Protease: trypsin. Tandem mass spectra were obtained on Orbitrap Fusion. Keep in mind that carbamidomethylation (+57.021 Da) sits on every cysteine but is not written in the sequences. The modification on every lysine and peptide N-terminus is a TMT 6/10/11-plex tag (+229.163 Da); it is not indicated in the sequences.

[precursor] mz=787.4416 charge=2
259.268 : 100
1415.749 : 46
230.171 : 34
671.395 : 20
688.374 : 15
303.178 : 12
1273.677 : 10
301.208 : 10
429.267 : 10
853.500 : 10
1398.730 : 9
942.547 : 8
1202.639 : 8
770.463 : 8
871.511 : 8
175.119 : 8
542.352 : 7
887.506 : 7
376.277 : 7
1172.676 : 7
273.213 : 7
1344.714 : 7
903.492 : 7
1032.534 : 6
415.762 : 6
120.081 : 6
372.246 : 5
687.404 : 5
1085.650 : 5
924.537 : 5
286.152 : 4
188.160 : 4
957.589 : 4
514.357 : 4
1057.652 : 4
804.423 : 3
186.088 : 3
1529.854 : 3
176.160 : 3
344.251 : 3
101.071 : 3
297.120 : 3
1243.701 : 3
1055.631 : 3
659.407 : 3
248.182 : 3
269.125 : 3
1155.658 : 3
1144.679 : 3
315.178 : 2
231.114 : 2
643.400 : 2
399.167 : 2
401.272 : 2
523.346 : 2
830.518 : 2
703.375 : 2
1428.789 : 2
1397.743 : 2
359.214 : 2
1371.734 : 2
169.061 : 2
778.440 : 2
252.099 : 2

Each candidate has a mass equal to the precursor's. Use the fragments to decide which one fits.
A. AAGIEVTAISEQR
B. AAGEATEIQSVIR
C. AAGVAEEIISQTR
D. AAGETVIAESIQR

A - AAGIEVTAISEQR.

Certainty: very strong
Labelled peaks: 101.071 immonium Q; 175.119 y1; 230.171 tag ion; 273.213 a1; 286.152 y2-NH3; 301.208 b1; 303.178 y2; 344.251 a2; 372.246 b2; 401.272 a3; 429.267 b3; 514.357 a4; 542.352 b4; 643.400 a5; 671.395 b5; 703.375 y6; 770.463 b6; 778.440 parent-H2O++; 804.423 y7; 853.500 b7-H2O; 871.511 b7; 903.492 y8; 924.537 b8-H2O; 942.547 b8; 1032.534 y9; 1055.631 b9; 1202.639 y11; 1273.677 y12